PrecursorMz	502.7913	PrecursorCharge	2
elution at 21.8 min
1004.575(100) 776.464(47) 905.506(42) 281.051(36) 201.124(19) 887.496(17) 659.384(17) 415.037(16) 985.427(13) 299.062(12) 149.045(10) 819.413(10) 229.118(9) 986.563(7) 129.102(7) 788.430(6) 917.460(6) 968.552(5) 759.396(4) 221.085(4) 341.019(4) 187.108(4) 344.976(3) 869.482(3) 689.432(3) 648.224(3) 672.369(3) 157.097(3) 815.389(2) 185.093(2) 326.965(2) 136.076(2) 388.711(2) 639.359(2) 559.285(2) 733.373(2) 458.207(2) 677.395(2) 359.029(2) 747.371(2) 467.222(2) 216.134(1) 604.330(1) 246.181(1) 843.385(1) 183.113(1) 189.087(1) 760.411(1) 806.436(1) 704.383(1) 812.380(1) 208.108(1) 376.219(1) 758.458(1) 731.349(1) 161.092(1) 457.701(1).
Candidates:
* VESSRISKV 99%
Elemental formula: C42H77N13O15 | Precursor error: +1.8 ppm | Backbone bonds with an ion: 7 of 8 | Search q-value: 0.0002 | Source protein: Platelet endothelial cell adhesion molecule (PECAM1, P16284) | Location: 306-314 | Precursor neutral mass: 1003.568 Da | Order not fixed by the main ion series: S4-R5
Peak labels: y(2) = 246.18, y(6) = 689.43, y(7) = 776.46, y(8) = 905.51, b(2) = 229.12, b(5) = 559.29, b(6) = 672.37, b(7) = 759.40, b(8) = 887.50, y(7)-H2O = 758.46, b(8)-H2O = 869.48, a(2) = 201.12, precursor = 1004.58
Likely co-fragmented peptide: SPSEEVKSAA (2+), giving y(2) = 161.09, b(2) = 185.09, y(4) = 376.22, y(6) = 604.33, y(7) = 733.37, y(9) = 917.46

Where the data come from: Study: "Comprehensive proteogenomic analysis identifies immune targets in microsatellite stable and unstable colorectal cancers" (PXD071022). The sample was prepared from Homo sapiens. Sample conditions: material: primary tumor tissue (large intestine); clinical group: mucinous adenocarcinoma; extract: HLA class I peptides (W6/32 immunoprecipitation). Proteolytic digestion was not part of the sample preparation. Instrument: Orbitrap Ascend.